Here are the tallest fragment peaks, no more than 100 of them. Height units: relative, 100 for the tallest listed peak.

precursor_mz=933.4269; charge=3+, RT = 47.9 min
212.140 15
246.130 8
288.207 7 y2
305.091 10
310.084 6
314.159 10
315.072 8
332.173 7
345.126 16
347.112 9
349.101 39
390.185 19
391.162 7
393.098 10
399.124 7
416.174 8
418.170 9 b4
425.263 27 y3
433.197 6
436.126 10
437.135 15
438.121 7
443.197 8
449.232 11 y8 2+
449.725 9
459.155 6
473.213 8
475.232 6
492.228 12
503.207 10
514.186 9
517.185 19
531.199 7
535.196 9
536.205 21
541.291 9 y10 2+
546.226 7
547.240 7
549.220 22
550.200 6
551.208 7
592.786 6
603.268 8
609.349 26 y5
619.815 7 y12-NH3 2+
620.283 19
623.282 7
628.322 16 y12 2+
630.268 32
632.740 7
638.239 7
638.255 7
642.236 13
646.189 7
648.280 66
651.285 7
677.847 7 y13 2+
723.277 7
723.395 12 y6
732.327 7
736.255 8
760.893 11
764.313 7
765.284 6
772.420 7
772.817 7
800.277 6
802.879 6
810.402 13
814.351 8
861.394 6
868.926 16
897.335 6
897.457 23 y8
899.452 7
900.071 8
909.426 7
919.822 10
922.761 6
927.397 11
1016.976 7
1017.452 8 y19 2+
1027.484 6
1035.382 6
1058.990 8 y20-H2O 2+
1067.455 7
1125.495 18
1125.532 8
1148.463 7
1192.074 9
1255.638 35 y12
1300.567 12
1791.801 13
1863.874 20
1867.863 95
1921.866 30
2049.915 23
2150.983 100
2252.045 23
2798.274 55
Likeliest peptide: LSGC[+57.0215]M[+15.9949]VTEEGC[+57.0215]GFVSSALSSNPSHLR 90%
Precursor error: +4.3 ppm
Matched intensity: 15%
Precursor neutral mass: 2797.259 Da
Stretches of unproven order: L1-C4, M5-T7, E8-F13, A17-L18, P22-S23, L25-R26

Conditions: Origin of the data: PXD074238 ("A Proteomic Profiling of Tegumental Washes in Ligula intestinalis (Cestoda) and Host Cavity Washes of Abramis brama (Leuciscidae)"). Sample details: extract: PBS wash with protease inhibitors. Digest: trypsin. Measured on timsTOF Pro.